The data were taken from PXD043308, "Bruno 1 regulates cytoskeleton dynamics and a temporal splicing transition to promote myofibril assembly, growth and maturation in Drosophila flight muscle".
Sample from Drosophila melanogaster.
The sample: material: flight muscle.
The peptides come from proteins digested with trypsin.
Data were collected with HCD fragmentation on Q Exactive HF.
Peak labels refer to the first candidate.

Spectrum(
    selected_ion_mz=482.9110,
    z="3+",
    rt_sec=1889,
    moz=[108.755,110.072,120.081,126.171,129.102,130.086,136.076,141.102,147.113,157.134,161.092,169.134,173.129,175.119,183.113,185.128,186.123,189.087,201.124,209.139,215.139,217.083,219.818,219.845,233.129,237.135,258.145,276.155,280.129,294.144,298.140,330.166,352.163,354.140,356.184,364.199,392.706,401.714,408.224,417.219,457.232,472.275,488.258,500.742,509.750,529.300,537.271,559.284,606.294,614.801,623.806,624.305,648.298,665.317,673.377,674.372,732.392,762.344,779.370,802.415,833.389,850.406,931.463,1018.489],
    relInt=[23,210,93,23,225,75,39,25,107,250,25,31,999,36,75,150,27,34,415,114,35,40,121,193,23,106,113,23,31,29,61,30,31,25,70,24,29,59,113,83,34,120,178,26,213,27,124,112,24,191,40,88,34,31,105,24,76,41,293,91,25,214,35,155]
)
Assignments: 175.12 -> y1 +R, 417.22 -> y3 +NQ, 488.26 -> y4 +A, 673.38 -> y5 +K[Carbamidomethyl], 802.42 -> y6 +E, 401.71 -> y6²⁺, 931.46 -> y7 +E, 1018.49 -> y8 +S, 509.75 -> y8²⁺, 559.28 -> y9²⁺ +V, 623.81 -> y10²⁺ +E, 201.12 -> b2 +SL, 330.17 -> b3 +E, 392.71 -> y6-H2O²⁺, 457.23 -> y7-H2O²⁺, 500.74 -> y8-H2O²⁺, 614.80 -> y10-H2O²⁺, 183.11 -> b2-H2O, 173.13 -> a2, 189.09 -> internal-SE-CO, 217.08 -> internal-SE
Best hit: SLEVSEEK[Carbamidomethyl]ANQR
Match confidence: highly likely
Alternatives: none
Mods: carbamidomethylation on K8
Formula: C58H99N19O24
Error: +0.1 ppm
Matched intensity: 46%
Backbone bonds with an ion: 9 of 11
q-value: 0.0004
Neutral mass: 1445.711 Da
Order taken from the database: S1-L2, N10-Q11